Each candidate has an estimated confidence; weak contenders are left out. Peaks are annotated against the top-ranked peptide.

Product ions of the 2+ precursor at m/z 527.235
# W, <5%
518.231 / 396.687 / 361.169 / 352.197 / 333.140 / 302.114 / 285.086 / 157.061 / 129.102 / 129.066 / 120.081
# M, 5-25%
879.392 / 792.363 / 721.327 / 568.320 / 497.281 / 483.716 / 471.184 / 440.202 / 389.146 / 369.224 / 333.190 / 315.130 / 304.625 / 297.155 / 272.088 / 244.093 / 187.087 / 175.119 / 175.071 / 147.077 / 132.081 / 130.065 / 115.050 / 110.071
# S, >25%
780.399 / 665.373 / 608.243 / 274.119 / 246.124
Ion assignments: 175.119 is y1 +R, 471.184 is y3 +FC(mmts), 608.243 is y4 +H, 304.625 is y4^2, 721.327 is y5 +L, 361.169 is y5^2, 792.363 is y6 +A, 396.687 is y6^2, 879.392 is y7 +S, 440.202 is y7^2, 483.716 is y8^2 +S, 175.071 is b2 +SS, 333.140 is b4 +SA, 157.061 is b2-18, 244.093 is b3-18, 315.130 is b4-18, 147.077 is a2, 518.231 is parent-18^2, 110.071 is immonium H, 120.081 is immonium F
What it could be: {"SSSALHFC(mmts)R": "near certain"}
Share of listed intensity explained: 32%; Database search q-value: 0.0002; Protein: Metabolism of cobalamin associated B (Mmab, A0ABK0L5G5); Location: 172-180; Order taken from the database: F7-C8
Further peaks fit a co-eluting peptide: SWDPAQPPR, 2+, precursor 527.26. Ions: 274.119 is b2, 369.224 is y3, 389.146 is b3, 497.281 is y4, 568.320 is y5, 665.373 is y6, 780.399 is y7

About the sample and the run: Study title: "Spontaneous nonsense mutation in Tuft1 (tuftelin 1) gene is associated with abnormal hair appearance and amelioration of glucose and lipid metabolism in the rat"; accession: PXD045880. The sample derives from Rattus norvegicus. Conditions of this sample: strain: BXH6 recombinant inbred; material: liver; genotype: wild type. Proteolytic enzyme: trypsin. Precursors were fragmented using HCD; instrument: Orbitrap Exploris 480.